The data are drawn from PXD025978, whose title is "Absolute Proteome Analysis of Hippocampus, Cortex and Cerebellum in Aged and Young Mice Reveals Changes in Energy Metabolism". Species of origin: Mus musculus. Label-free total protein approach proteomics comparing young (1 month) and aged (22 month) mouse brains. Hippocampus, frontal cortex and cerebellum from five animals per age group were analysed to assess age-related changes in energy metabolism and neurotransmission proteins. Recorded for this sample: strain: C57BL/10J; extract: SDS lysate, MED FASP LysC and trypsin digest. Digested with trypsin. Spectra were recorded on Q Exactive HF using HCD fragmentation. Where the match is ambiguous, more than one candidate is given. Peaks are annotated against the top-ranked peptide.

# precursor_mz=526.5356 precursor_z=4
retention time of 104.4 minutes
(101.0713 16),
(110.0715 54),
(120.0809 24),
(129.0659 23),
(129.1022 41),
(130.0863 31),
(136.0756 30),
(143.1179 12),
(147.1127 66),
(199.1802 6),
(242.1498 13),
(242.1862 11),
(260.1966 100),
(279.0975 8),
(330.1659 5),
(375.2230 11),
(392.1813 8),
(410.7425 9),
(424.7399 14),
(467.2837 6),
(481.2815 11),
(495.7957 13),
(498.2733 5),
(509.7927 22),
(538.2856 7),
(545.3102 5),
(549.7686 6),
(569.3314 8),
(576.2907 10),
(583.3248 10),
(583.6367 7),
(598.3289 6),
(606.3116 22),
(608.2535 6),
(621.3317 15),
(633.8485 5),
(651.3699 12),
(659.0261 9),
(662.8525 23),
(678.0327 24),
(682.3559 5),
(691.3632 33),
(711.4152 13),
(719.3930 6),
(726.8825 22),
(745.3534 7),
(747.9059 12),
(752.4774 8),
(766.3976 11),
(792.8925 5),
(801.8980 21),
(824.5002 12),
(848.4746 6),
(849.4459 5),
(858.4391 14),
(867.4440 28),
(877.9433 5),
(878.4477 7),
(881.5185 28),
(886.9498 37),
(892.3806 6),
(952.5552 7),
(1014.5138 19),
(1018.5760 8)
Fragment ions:
mz,ion
147.1127,y1 +K
260.1966,y2 +I
375.2230,y3 +D
538.2856,y4 +Y
651.3699,y5 +L
766.3976,y6 +D
867.4440,y7 +T
1014.5138,y8 +F
576.2907,y9++ +H
583.6367,y14+++
621.3317,y15+++ +L
659.0261,y16+++ +L
678.0327,y17+++ +G
129.0659,b2 +AG
242.1498,b3 +L
952.5552,b9
545.3102,b10++ +H
726.8825,b13++ +FTD
129.1022,y1-H2O
130.0863,y1-NH3
242.1862,y2-H2O
101.0713,a2
279.0975,int(YD)
330.1659,int(TDL)
392.1813,int(DLY)
110.0715,immonium H
120.0809,immonium F
136.0756,immonium Y
Best candidate: AGLLQRALEHFTDLYDIK
Match confidence: almost certain
Mods: none
Error: -1.3 ppm
Explained intensity: 59%
Order taken from the database: Q5-E9